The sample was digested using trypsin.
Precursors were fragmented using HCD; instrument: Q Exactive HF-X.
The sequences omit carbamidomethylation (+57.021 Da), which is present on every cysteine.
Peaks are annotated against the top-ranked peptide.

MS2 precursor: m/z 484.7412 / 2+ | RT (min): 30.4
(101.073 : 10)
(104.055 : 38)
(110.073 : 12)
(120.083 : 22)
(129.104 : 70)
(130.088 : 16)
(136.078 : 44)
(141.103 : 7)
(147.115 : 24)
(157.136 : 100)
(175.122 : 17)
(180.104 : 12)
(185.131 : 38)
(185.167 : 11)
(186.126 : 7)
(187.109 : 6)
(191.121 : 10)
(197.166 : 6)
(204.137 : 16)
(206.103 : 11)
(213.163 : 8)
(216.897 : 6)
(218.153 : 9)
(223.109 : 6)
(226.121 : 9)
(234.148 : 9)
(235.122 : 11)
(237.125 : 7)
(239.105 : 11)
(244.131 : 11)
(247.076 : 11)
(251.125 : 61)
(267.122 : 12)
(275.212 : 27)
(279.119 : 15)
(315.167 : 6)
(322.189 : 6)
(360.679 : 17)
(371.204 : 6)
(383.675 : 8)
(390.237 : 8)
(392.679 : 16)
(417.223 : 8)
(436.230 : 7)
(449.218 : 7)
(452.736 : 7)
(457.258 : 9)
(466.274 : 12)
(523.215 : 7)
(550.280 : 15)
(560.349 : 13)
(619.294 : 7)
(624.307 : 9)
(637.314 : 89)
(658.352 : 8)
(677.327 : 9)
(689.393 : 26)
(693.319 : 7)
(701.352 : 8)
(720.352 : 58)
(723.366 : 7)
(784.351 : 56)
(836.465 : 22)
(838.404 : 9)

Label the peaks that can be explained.
y1 +R at 175.12, y2 +F at 322.19, y4 +NN at 550.28, y5 +S at 637.31, y6 +M(ox) at 784.35, y6++ at 392.68, y7++ +L at 449.22, b2 +AL at 185.13, y6-CH4SO at 720.35, y6-CH4SO++ at 360.68, y6-H2O++ at 383.68, y7-CH4SO++ at 417.22, a2 at 157.14, immonium M at 104.06, immonium F at 120.08

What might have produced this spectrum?
1. ALM(ox)SNNFR, very high
Looks chimeric with: MFEAVDKK, charge 2, m/z 484.26; its peaks: y1 at 147.12, y2 at 275.21, b2 at 279.12, y3 at 390.24, y5 at 560.35, y6 at 689.39, y7 at 836.47